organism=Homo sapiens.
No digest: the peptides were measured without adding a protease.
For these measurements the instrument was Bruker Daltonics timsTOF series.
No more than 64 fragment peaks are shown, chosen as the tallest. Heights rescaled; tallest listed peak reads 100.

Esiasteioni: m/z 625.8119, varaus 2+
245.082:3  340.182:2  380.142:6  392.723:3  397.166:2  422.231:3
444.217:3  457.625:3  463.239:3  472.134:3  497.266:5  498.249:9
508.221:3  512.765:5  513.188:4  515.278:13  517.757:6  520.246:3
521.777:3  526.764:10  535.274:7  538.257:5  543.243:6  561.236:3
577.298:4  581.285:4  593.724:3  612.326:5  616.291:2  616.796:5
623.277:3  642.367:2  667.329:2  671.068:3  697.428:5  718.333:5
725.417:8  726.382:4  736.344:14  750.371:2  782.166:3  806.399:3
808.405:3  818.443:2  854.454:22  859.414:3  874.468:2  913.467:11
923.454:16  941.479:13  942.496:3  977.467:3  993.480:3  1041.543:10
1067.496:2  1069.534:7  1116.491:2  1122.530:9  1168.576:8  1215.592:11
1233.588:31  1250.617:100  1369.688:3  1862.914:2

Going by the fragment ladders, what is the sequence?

A neutral mass of 1249.609 Da follows from the precursor at m/z 625.8119 with charge 2+.

In the y series, reading runs from the C-terminus and begins at water plus a proton (19.018):
y 397.166: +378.148 = an open gap
y 736.344: +339.178 = an open gap
y 993.480: +257.136 = possibly A + W, or E + K, or R + T
y 1122.530: +129.050 = E
Delta (MH+ - last y): 128.09 = K

Beginning at a proton (1.007), read the b ions from the N-terminus:
b 515.278: +514.271 = an open gap
b 612.326: +97.048 = P
b 725.417: +113.091 = L/I
b 854.454: +129.037 = E
b 941.479: +87.025 = S
b 1069.534: +128.055 = Q
Last b ion to whole peptide (MH+, less water): 163.07 = Y

These steps get as far as KE[gap 257.136]PLESQY, leaving the gaps open. L = Leu or Ile.

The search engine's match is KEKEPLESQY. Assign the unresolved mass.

KE accounts for the 257.136 gap (calc. 257.138).
Total: 1249.619 Da calculated, 1249.609 Da from the precursor.

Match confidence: 99%
Peak assignments: precursor (1250.617), b7 (854.454), b8-H2O (923.454), y6 (736.344), b8 (941.479), b4 (515.278), a9 (1041.543), b9-NH3^2 (526.764), y9 (1122.530), b4-NH3 (498.249), b6 (725.417), b9^2 (535.274), b9 (1069.534), y3-NH3 (380.142), y6-H2O (718.333), b5 (612.326), b4-H2O (497.266), a6 (697.428), precursor-H2O^2 (616.796), b8 13C (942.496), y8 (993.480), y3 (397.166), internal EPL (340.182)